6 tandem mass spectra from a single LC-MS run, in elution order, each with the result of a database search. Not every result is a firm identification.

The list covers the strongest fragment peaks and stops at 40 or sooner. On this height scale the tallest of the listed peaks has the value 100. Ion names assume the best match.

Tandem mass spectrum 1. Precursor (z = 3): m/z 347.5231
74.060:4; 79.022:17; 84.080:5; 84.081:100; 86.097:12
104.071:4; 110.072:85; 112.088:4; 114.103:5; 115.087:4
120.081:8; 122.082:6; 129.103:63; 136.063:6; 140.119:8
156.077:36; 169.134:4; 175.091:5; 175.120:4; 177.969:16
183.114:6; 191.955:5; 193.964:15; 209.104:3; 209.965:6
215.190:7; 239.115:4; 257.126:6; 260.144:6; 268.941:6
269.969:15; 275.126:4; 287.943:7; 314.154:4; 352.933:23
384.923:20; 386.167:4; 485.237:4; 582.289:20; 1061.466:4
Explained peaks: y1 = 156.077, y2 = 257.126, y3 = 386.167, y4 = 485.237, y5 = 582.289, y2-H2O = 239.115, b2-NH3 = 183.114, b3-NH3 = 314.154, imm(T) = 74.060, imm(K-NH3) = 84.081, imm(H) = 110.072
Proposed sequence: KAMKPVETH, very strong
Chemical formula: C45H77N13O13S
Matched intensity: 48%
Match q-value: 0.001
Observed mass: 1039.547 Da
Stretches of unproven order: K1-K4

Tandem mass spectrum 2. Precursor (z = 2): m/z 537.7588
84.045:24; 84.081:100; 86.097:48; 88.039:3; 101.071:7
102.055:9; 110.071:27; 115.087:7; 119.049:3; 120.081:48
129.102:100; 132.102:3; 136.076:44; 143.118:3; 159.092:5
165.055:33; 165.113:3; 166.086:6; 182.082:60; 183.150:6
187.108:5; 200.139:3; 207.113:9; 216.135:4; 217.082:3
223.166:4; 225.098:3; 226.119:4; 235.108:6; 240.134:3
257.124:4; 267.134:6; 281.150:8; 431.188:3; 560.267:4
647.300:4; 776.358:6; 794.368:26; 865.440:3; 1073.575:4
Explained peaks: y1 = 182.082, y2 = 281.150, b2 = 235.108, b7 = 794.368, b7-H2O = 776.358, a2 = 207.113, imm(Q-NH3) = 84.045, imm(K-NH3) = 84.081, imm(D) = 88.039, imm(Q) = 101.071, imm(F) = 120.081, imm(Y) = 136.076
Proposed sequence: FSKSQTDVY, strong
Chemical formula: C48H71N11O17
Matched intensity: 52%
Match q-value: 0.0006
Observed mass: 1073.503 Da
Stretches of unproven order: F1-S2, K3-D7

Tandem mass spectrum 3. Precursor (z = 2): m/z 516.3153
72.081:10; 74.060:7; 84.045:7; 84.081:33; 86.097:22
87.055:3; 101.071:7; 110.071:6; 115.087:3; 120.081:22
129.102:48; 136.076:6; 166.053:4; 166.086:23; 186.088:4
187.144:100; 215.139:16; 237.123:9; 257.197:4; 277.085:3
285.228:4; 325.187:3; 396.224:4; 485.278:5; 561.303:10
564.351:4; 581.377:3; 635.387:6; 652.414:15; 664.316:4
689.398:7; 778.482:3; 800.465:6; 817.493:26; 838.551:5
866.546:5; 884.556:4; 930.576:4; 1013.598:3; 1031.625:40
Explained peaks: y1 = 166.086, y2 = 237.123, y5 = 561.303, y6 = 689.398, y7 = 817.493, y8 = 930.576, b2 = 215.139, b8 = 866.546, y7-NH3 = 800.465, b7-NH3 = 778.482, a1 = 74.060, a2 = 187.144, a8 = 838.551, parent = 1031.625, int. NA = 186.088, int. KK = 257.197, int. PLN = 325.187, int. PLNA = 396.224, imm(K-NH3) = 84.081, imm(L/I) = 86.097, imm(N) = 87.055, imm(F) = 120.081
Proposed sequence: TIKKPLNAF, very strong
Chemical formula: C49H82N12O12
Matched intensity: 71%
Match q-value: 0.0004
Observed mass: 1030.616 Da
Stretches of unproven order: P5-N7

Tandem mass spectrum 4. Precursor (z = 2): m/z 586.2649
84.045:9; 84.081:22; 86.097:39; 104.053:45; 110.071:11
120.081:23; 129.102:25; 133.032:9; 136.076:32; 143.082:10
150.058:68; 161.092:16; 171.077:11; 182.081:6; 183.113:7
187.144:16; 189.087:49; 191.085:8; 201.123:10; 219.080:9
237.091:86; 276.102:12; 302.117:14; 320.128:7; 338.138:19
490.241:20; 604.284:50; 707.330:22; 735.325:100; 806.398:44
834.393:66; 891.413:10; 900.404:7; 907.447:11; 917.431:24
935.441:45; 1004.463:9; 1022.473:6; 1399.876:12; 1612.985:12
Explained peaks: y1 = 150.058, y2 = 237.091, y3 = 338.138, b4 = 490.241, b5 = 604.284, b6 = 735.325, b7 = 834.393, b8 = 935.441, b9 = 1022.473, y2-H2O = 219.080, y3-H2O = 320.128, b8-H2O = 917.431, b9-H2O = 1004.463, a6 = 707.330, a7 = 806.398, a8 = 907.447, int. TS-CO = 161.092, int. TS-H2O = 171.077, int. VT-H2O = 183.113, int. TS = 189.087, int. VT = 201.123, imm(M) = 104.053, imm(F) = 120.081
Proposed sequence: RAFDNMVTSM, very strong
Chemical formula: C48H78N14O16S2
Matched intensity: 75%
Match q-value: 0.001
Observed mass: 1170.515 Da
Stretches of unproven order: R1-D4

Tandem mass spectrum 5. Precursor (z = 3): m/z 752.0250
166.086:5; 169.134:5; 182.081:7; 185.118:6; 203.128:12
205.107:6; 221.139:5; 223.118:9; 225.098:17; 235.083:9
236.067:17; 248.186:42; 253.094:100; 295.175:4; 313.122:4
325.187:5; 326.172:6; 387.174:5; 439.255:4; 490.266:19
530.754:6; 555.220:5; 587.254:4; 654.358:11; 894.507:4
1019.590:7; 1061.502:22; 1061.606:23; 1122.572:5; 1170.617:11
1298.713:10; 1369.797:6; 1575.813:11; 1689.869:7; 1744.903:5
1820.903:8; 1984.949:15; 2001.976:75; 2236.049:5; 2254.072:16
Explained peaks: y1 = 182.081, y2 = 313.122, y16 = 2001.976, b2 = 253.094, y16-NH3 = 1984.949, y17-NH3++ = 1061.502, b2-H2O = 235.083, a2 = 225.098, parent = 2254.072, int. PVE = 326.172, int. PVEL = 439.255
Proposed sequence: DHPVELLARDFEKNYNMY, weak
Observed mass: 2253.053 Da

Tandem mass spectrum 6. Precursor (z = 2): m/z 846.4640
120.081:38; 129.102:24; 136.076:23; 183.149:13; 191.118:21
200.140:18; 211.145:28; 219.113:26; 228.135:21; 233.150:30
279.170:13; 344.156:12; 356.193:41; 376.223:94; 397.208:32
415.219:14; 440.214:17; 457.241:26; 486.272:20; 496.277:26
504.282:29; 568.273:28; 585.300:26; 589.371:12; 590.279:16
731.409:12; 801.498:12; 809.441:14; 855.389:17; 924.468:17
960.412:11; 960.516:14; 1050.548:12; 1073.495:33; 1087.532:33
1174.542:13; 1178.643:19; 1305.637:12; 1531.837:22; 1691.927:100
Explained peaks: y6 = 590.279, y10 = 1050.548, y11 = 1178.643, b4 = 415.219, b14 = 1531.837, b4-H2O = 397.208, b5-H2O = 496.277, parent = 1691.927, imm(Y) = 136.076
Proposed sequence: [Acetyl]-ASLTVKAYLLGKEDAA, strong
Chemical formula: C76H126N18O25
Matched intensity: 27%
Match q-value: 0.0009
Observed mass: 1690.913 Da
Stretches of unproven order: A1-T4, A7-L10, G11-D14

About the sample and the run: Species listed for the study: Homo sapiens and Human immunodeficiency virus 1. There was no protease digestion in this experiment. MS used: Q Exactive HF.